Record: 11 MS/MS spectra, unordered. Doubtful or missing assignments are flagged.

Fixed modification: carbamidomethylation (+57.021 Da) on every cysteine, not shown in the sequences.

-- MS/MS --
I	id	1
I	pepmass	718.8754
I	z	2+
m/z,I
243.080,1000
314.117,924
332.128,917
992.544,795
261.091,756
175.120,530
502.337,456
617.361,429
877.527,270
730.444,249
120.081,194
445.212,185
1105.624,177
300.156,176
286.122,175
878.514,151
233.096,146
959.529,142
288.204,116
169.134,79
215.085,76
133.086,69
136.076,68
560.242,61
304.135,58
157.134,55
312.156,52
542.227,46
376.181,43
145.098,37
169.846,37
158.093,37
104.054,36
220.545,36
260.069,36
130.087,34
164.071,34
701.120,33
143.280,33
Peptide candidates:
1) (+27.99)-MTALDFIDTLIR (good)
Elemental formula: C64H105N15O20S | Theoretical neutral mass: 1435.7381 Da | Matched intensity: 83% | Protein match: Elongation factor 3 (SMACR_03040, A0A8S8ZNZ7) | Taxon: Sordaria macrospora | Stretches of unproven order: M1-T2, T9-L10
Explained peaks:
imm. M	104.05
imm. F	120.08
y1-17	158.09
y1	175.12
a2	233.10
b2-18	243.08
b2	261.09
y2	288.20
internal-ALD	300.16
a3	304.14
b3-18	314.12
b3	332.13
b4	445.21
y4	502.34
b5-18	542.23
b5	560.24
y5	617.36
y6	730.44
y8	992.54
y9	1105.62

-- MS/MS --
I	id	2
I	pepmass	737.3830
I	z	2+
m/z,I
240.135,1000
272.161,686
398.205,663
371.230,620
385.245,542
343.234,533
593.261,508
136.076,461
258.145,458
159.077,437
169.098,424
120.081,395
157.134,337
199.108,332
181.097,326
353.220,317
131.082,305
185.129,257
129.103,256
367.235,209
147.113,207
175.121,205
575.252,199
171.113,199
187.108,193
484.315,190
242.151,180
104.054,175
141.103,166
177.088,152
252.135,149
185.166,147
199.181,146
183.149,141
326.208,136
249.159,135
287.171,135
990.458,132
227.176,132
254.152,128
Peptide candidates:
1) VSAILPTAQPTMSAS (good)
Elemental formula: C63H108N16O22S | Theoretical neutral mass: 1472.7545 Da | Matched intensity: 60% | Protein match: GDP-mannose transporter (SMACR_05370, A0A8S8ZNF1) | Taxon: Sordaria macrospora | Stretches of unproven order: V1-S2, P6-Q9, P10-S13, A14-S15
Explained peaks:
imm. M	104.05
y2-18	159.08
b2-18	169.10
y2	177.09
b2	187.11
b3-18	240.14
internal-SAI-18	254.15
b3	258.15
internal-SAI	272.16
a4	343.23
b4-18	353.22
b4	371.23
internal-SAIL	385.25
internal-PTAQ	398.21
b5	484.32
y6-18	575.25
y6	593.26
y10	990.46

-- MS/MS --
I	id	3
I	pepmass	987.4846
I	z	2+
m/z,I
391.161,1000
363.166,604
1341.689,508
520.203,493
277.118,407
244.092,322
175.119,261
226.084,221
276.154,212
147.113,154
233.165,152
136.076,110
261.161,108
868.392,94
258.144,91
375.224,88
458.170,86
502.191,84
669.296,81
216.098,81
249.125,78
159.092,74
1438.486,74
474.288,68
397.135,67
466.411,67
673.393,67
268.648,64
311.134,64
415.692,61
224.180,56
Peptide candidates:
1) (+27.99)-TNFEIPEQQWAQVVEK (good)
Elemental formula: C89H132N22O29 | Theoretical neutral mass: 1972.9531 Da | Matched intensity: 79% | Protein match: alcohol dehydrogenase (SMACR_02442, A0A8S8ZTK0) | Taxon: Sordaria macrospora | Stretches of unproven order: T1-N2, P6-W10, A11-Q12
Explained peaks:
y1	147.11
imm. W	159.09
a2	216.10
b2-18	226.08
b2	244.09
internal-FE-28	249.13
y2-18	258.14
y2	276.15
internal-FE	277.12
a3	363.17
y3	375.22
b3	391.16
y4	474.29
b4-18	502.19
b4	520.20
internal-PEQQW	669.30
y6	673.39
y11	1341.69

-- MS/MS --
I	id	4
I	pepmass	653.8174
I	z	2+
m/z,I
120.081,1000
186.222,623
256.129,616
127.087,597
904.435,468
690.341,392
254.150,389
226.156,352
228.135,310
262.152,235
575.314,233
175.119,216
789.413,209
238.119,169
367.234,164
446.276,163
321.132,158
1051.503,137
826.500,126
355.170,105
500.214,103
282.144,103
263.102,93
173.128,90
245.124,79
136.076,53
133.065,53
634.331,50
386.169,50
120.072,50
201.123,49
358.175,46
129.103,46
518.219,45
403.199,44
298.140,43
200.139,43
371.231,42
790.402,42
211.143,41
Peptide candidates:
1) (+27.99)-NLFDVDEAISR (fair)
Explained peaks:
imm. F	120.08
internal-IS-28	173.13
y1	175.12
internal-IS	201.12
a2	228.14
b2-18	238.12
y2-17	245.12
b2	256.13
y2	262.15
internal-FD	263.10
b3-17	386.17
b3	403.20
y4	446.28
b4-18	500.21
b4	518.22
y5	575.31
y6	690.34
y7	789.41
y8	904.44
y9	1051.50

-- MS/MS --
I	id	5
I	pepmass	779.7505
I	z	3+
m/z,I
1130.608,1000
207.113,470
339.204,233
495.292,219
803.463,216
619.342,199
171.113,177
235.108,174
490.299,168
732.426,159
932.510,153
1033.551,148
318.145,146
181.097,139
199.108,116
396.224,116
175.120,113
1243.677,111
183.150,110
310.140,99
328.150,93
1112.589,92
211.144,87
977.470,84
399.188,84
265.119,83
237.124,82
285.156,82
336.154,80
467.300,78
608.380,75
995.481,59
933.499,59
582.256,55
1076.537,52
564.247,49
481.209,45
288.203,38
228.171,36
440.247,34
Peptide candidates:
1) SFTYTPLQGVIPTEALETTIR (firm)
Elemental formula: C106H169N25O34 | Theoretical neutral mass: 2336.2264 Da | Matched intensity: 95% | Protein match: Major facilitator superfamily (MFS) profile domain-containing protein (SMACR_01480, A0A8S8ZND5) | Taxon: Sordaria macrospora | Stretches of unproven order: S1-F2, Y4-G9
Explained peaks:
internal-TP-28	171.11
y1	175.12
internal-TP-18	181.10
internal-PL-28	183.15
internal-TP	199.11
a2	207.11
internal-PL	211.14
b2	235.11
internal-TY-28	237.12
internal-TY	265.12
internal-QGV	285.16
y2	288.20
internal-PTE-18	310.14
b3-18	318.15
internal-PTE	328.15
b3	336.15
internal-PLQ	339.20
internal-PLQG	396.22
internal-PTEA	399.19
b4-18	481.21
y4	490.30
internal-PLQGV	495.29
b5-18	582.26
internal-PLQGVI	608.38
y5	619.34
y6	732.43
y7	803.46
y8	932.51
b9-18	977.47
b9	995.48
y9	1033.55
b10-18	1076.54
y10-18	1112.59
y10	1130.61
y11	1243.68

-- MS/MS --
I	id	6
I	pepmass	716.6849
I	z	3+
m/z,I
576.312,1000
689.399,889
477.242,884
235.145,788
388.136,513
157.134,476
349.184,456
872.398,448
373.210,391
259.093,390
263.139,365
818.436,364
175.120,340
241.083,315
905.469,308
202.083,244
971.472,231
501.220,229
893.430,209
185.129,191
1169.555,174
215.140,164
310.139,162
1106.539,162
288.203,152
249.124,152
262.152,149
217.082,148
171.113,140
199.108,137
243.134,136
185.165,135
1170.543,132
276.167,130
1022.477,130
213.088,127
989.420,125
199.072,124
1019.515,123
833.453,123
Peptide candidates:
1) (+27.99)-TEELNKEVASNSELVQSSR (good)
Elemental formula: C87H146N26O37 | Theoretical neutral mass: 2147.0342 Da | Matched intensity: 65% | Protein match: Keratin, type I cytoskeletal 16 (KRT16, P08779) | Taxon: Homo sapiens | Stretches of unproven order: T1-E2, N5-E7
Explained peaks:
internal-VA	171.11
y1	175.12
internal-SE-18	199.07
internal-SN	202.08
internal-EL-28	215.14
internal-SE	217.08
b2-18	241.08
internal-EL	243.13
b2	259.09
y2	262.15
y3	349.18
b3	388.14
y4	477.24
b4	501.22
y5	576.31
y6	689.40
y7	818.44
b7	872.40
y8	905.47
b8	971.47
y9	1019.52
y10	1106.54

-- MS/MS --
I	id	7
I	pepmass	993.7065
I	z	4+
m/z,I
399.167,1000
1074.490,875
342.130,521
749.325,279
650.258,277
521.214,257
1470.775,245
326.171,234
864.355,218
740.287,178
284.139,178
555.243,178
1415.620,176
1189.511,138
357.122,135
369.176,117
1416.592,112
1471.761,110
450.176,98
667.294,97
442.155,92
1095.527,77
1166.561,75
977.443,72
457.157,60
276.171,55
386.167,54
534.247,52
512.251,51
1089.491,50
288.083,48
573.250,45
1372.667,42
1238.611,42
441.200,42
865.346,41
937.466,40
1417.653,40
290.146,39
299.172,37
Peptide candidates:
1) EDFKPTQGGEIGITLN(+0.98)GDATLPWDPEDPLDVEACDR (fair)
2) EDFKPTQGGEIGITLNGDATLPWDPEDPLDVEACDR with an M+1 precursor (speculative)
Protein match: beta-glucosidase (SMACR_02293, A0A8S8ZHS7) | Taxon: Sordaria macrospora
Explained peaks (first sequence):
internal-N(+0.98)GD	288.08
y2	290.15
internal-DPL	326.17
internal-DPE	342.13
internal-PWD	399.17
internal-DPLD	441.20
y3	450.18
internal-DPED	457.16
internal-LPWD	512.25
y4	521.21
y5	650.26
internal-PEDPLD	667.29
internal-PWDPED	740.29
y6	749.33
y7	864.36
y8	977.44
y9	1074.49
b10	1089.49
y10	1189.51
b13	1372.67
y12	1415.62

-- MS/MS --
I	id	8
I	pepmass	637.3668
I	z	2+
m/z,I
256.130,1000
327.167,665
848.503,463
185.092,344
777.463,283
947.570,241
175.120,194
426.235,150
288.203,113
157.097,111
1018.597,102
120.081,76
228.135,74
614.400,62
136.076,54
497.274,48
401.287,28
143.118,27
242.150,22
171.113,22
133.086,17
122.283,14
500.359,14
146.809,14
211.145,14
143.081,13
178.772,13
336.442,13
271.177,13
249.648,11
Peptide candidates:
1) (+27.99)-GVAAVAYNVLLR (good)
Elemental formula: C58H96N16O16 | Theoretical neutral mass: 1272.7190 Da | Matched intensity: 96% | Protein match: Mitochondrial outer membrane protein porin (SMACR_05582, A0A8S8ZFN7) | Taxon: Sordaria macrospora | Stretches of unproven order: G1-V2
Explained peaks:
imm. Y	136.08
internal-AA	143.08
internal-VA-28	143.12
a2	157.10
internal-VA	171.11
y1	175.12
b2	185.09
a3	228.14
internal-VAA	242.15
b3	256.13
y2-17	271.18
y2	288.20
b4	327.17
y3	401.29
b5	426.24
b6	497.27
y4	500.36
y5	614.40
y6	777.46
y7	848.50
y8	947.57
y9	1018.60

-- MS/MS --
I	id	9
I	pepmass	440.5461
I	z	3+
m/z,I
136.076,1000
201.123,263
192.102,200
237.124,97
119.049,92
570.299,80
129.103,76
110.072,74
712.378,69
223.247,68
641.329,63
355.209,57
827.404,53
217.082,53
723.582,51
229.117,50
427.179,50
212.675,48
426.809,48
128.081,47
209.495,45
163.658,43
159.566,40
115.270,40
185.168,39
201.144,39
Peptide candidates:
1) YTDIDAASQHAK (good)
Elemental formula: C56H86N16O21 | Theoretical neutral mass: 1318.6153 Da | Matched intensity: 69% | Protein match: Uncharacterized protein (SMACR_01282, A0A8S8ZXI4) | Taxon: Sordaria macrospora | Stretches of unproven order: Y1-I4, S8-Q9, H10-K12
Explained peaks:
imm. H	110.07
y1-18	129.10
imm. Y	136.08
y2-17	201.12
internal-TD	217.08
internal-DI	229.12
a2	237.12
y3	355.21
y5	570.30
y6	641.33
y7	712.38
y8	827.40

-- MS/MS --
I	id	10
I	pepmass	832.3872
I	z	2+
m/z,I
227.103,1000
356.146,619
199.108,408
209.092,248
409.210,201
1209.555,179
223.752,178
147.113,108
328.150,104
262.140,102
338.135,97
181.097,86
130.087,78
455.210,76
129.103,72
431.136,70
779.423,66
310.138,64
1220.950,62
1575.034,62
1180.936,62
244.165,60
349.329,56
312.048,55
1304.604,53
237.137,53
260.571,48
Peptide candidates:
1) (+27.99)-TPEVDDEALEKFDK (good)
Elemental formula: C72H110N16O29 | Theoretical neutral mass: 1662.7625 Da | Matched intensity: 79% | Protein match: Beta-lactoglobulin (LGB, P02754) | Taxon: Bos taurus | Stretches of unproven order: T1-P2, D5-A8, L9-K11
Explained peaks:
y1-18	129.10
y1-17	130.09
y1	147.11
a2	199.11
b2-18	209.09
b2	227.10
y2	262.14
a3	328.15
b3-18	338.14
b3	356.15
y3	409.21
b4	455.21
y6	779.42
y10	1209.56

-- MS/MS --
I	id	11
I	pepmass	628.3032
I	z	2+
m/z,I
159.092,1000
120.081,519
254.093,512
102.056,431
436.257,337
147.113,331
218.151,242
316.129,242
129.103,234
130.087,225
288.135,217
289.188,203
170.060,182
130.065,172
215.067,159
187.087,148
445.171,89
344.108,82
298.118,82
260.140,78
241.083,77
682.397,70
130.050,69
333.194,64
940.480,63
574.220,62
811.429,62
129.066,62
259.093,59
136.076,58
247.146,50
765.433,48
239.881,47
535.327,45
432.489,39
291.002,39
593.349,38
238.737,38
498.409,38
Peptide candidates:
1) (+27.99)-TWEEFVFAAK (good)
Elemental formula: C61H82N12O17 | Theoretical neutral mass: 1254.5921 Da | Matched intensity: 72% | Protein match: Reverse transcriptase domain-containing protein (SMACR_06591, A0A8S8ZYK5) | Taxon: Sordaria macrospora | Stretches of unproven order: none
Explained peaks:
a1	102.06
imm. F	120.08
y1-18	129.10
b1	130.05
y1-17	130.09
y1	147.11
imm. W	159.09
y2	218.15
internal-EE-18	241.08
internal-FV	247.15
internal-EE	259.09
a2	288.14
y3	289.19
b2-18	298.12
b2	316.13
y4	436.26
b3	445.17
y5	535.33
b4	574.22
y6	682.40
y7	811.43
y8	940.48

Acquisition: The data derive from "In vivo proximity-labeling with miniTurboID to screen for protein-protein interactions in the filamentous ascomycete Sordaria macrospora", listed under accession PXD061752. The biological material was derived from Sordaria macrospora. Digest: trypsin. Acquired on Q Exactive HF. Charge deconvolution was applied to those fragments whose charge was readable.